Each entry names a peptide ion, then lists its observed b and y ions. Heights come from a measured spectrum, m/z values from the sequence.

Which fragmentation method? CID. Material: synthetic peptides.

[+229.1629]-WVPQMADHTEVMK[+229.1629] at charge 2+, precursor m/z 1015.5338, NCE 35
376.2757 : 800 [y1+], 416.2495 : 3999 [b1+],
487.2705 : 1000 [y6++], 507.3162 : 1000 [y2+],
515.3179 : 6201 [b2+], 606.3846 : 1200 [y3+],
612.3707 : 100 [b3+], 645.8228 : 200 [y9++],
648.3239 : 100 [b9++], 712.8452 : 200 [b10++],
735.4272 : 700 [y4+], 740.4293 : 1000 [b4+],
758.3785 : 1700 [y11++], 762.3793 : 200 [b11++],
807.9127 : 1500 [y12++], 827.8996 : 200 [b12++],
836.4749 : 1100 [y5+], 871.4698 : 900 [b5+],
942.5069 : 700 [b6+], 973.5338 : 7797 [y6+],
1057.5338 : 4599 [b7+], 1088.5608 : 1200 [y7+],
1159.5979 : 1000 [y8+], 1194.5928 : 500 [b8+],
1290.6383 : 700 [y9+], 1295.6404 : 300 [b9+],
1418.6969 : 100 [y10+], 1424.6830 : 600 [b10+],
1515.7498 : 9999 [y11+], 1523.7515 : 300 [b11+],
1614.8181 : 1000 [y12+], 1654.7919 : 500 [b12+]

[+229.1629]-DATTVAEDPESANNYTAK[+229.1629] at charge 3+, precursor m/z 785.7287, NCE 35
376.2757 : 6398 [y1+], 447.3128 : 4401 [y2+],
470.2585 : 800 [y6++], 505.7770 : 800 [y7++],
517.2819 : 800 [b3+], 548.3605 : 9597 [y3+],
549.2931 : 2799 [y8++], 613.8144 : 2799 [y9++],
618.3297 : 1600 [b4+], 662.3408 : 5598 [y10++],
711.4238 : 4799 [y4+], 717.3980 : 5200 [b5+],
719.8542 : 3199 [y11++], 819.8940 : 3999 [y13++],
825.4668 : 2799 [y5+], 869.4283 : 800 [y14++],
917.4777 : 4401 [b7+], 919.9521 : 800 [y15++],
939.5097 : 4799 [y6+], 1005.9945 : 400 [y17++],
1010.5468 : 1200 [y7+], 1032.5046 : 9999 [b8+],
1097.5789 : 1200 [y8+], 1129.5575 : 1600 [b9+],
1226.6215 : 800 [y9+], 1258.6001 : 1200 [b10+],
1323.6742 : 800 [y10+], 1416.6692 : 1600 [b12+]

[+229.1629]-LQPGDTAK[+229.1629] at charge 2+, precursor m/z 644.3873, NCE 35
343.2543 : 3401 [b1+], 360.7081 : 500 [y5++],
376.2757 : 2600 [y1+], 409.2345 : 200 [y6++],
447.3128 : 1100 [y2+], 471.3128 : 7402 [b2+],
473.2638 : 200 [y7++], 548.3605 : 7597 [y3+],
568.3656 : 200 [b3+], 625.3871 : 200 [b4+],
663.3875 : 300 [y4+], 720.4089 : 600 [y5+],
740.4140 : 6298 [b5+], 817.4617 : 9999 [y6+],
841.4617 : 200 [b6+], 912.4988 : 1200 [b7+],
945.5203 : 1000 [y7+]

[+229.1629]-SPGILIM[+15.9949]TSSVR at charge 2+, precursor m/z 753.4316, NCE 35
274.1874 : 238 [y2+], 317.2022 : 8568 [b1+],
361.2194 : 357 [y3+], 414.2550 : 238 [b2+],
448.2514 : 952 [y4+], 471.2765 : 1190 [b3+],
549.2991 : 1190 [y5+], 584.3605 : 3215 [b4+],
595.3341 : 1666 [y11++], 696.3345 : 1428 [y6+],
697.4446 : 5000 [b5+], 809.4186 : 1190 [y7+],
810.5287 : 4404 [b6+], 922.5026 : 2024 [y8+],
957.5640 : 1310 [b7+], 1035.5867 : 238 [y9+],
1058.6117 : 595 [b8+], 1092.6082 : 357 [y10+],
1145.6438 : 595 [b9+], 1189.6609 : 9999 [y11+],
1232.6758 : 357 [b10+], 1331.7443 : 595 [b11+]

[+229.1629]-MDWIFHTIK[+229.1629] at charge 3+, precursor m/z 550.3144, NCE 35
361.2107 : 200 [b1+], 364.2368 : 3401 [y4++],
376.2757 : 4099 [y1+], 437.7710 : 1600 [y5++],
476.2376 : 3999 [b2+], 489.3598 : 7099 [y2+],
494.3131 : 100 [y6++], 530.2678 : 4699 [b6++],
580.7916 : 3798 [b7++], 587.3527 : 2500 [y7++],
590.4075 : 9999 [y3+], 637.3337 : 800 [b8++],
662.3170 : 1500 [b3+], 727.4664 : 2099 [y4+],
775.4010 : 4699 [b4+], 874.5348 : 400 [y5+],
922.4694 : 6498 [b5+]

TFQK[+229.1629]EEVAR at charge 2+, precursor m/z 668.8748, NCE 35
246.1561 : 700 [y2+], 249.1234 : 500 [b2+],
302.1585 : 300 [y5++], 345.2245 : 7299 [y3+],
367.7236 : 300 [b4++], 377.1819 : 800 [b3+],
432.2448 : 500 [b5++], 474.2671 : 9101 [y4+],
480.7874 : 2900 [y6++], 496.7661 : 1600 [b6++],
544.8167 : 5800 [y7++], 546.3004 : 1400 [b7++],
581.8189 : 1500 [b8++], 603.3097 : 2800 [y5+],
618.3509 : 4699 [y8++], 734.4398 : 2700 [b4+],
863.4824 : 9599 [b5+], 960.5676 : 1700 [y6+],
992.5250 : 9999 [b6+], 1088.6261 : 1100 [y7+],
1091.5934 : 4299 [b7+], 1162.6306 : 8598 [b8+]